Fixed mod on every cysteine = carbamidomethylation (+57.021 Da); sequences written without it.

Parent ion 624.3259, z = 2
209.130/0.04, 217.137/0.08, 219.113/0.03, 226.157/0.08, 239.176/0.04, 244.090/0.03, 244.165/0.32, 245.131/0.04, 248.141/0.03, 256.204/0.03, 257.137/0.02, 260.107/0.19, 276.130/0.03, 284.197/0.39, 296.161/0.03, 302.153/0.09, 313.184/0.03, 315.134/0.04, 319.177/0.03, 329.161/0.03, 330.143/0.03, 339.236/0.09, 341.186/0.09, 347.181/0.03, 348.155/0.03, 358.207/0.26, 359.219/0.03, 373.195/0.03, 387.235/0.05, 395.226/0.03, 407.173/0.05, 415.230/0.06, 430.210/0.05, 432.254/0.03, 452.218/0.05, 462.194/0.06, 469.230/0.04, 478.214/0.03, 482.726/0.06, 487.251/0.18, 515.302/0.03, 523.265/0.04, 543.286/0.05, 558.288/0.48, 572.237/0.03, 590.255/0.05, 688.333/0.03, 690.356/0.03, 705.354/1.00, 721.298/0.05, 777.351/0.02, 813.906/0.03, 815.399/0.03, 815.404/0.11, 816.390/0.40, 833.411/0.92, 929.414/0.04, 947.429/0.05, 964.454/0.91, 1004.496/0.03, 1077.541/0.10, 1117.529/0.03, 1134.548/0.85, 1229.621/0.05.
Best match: IGLMQFAENPK [very strong, 99%]
Neutral mass: 1246.637 Da
Interpreted peaks:
209.130/0.04 <?>, 217.137/0.08 <LM-CO internal>, 219.113/0.03 <FA internal>, 226.157/0.08 <?>, 239.176/0.04 <?>, 244.090/0.03 <EN internal>, 244.165/0.32 <y2+>, 245.131/0.04 <LM internal>, 248.141/0.03 <?>, 256.204/0.03 <a3+>, 257.137/0.02 <?>, 260.107/0.19 <MQ internal>, 276.130/0.03 <?>, 284.197/0.39 <b3+>, 296.161/0.03 <?>, 302.153/0.09 <GLM internal>, 313.184/0.03 <?>, 315.134/0.04 <?>, 319.177/0.03 <?>, 329.161/0.03 <?>, 330.143/0.03 <FAE-H2O internal>, 339.236/0.09 <?>, 341.186/0.09 <y3-NH3+>, 347.181/0.03 <?>, 348.155/0.03 <FAE internal>, 358.207/0.26 <y3+>, 359.219/0.03 <?>, 373.195/0.03 <?>, 387.235/0.05 <?>, 395.226/0.03 <?>, 407.173/0.05 <MQF internal>, 415.230/0.06 <b4+>, 430.210/0.05 <GLMQ internal>, 432.254/0.03 <?>, 452.218/0.05 <?>, 462.194/0.06 <FAEN internal>, 469.230/0.04 <?>, 478.214/0.03 <MQFA internal>, 482.726/0.06 <y8++>, 487.251/0.18 <y4+>, 515.302/0.03 <a5+>, 523.265/0.04 <?>, 543.286/0.05 <b5+>, 558.288/0.48 <y5+>, 572.237/0.03 <?>, 590.255/0.05 <?>, 688.333/0.03 <y6-NH3+>, 690.356/0.03 <b6+>, 705.354/1.00 <y6+>, 721.298/0.05 <?>, 777.351/0.02 <?>, 813.906/0.03 <?>, 815.399/0.03 <?>, 815.404/0.11 <y7-H2O+>, 816.390/0.40 <y7-NH3+>, 833.411/0.92 <y7+>, 929.414/0.04 <?>, 947.429/0.05 <y8-NH3+>, 964.454/0.91 <y8+>, 1004.496/0.03 <b9+>, 1077.541/0.10 <y9+>, 1117.529/0.03 <y10-NH3+>, 1134.548/0.85 <y10+>, 1229.621/0.05 <?>.

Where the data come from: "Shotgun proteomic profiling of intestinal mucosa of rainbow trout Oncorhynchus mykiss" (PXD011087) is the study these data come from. Organism(s): Oncorhynchus mykiss. Sample conditions: material: posterior intestinal mucosa; treatment: mock exposure (sterile tryptic soya broth); time: 3 days post exposure; extract: FASP tryptic digest. Peptides were generated by digestion with trypsin. The instrument was TripleTOF 5600.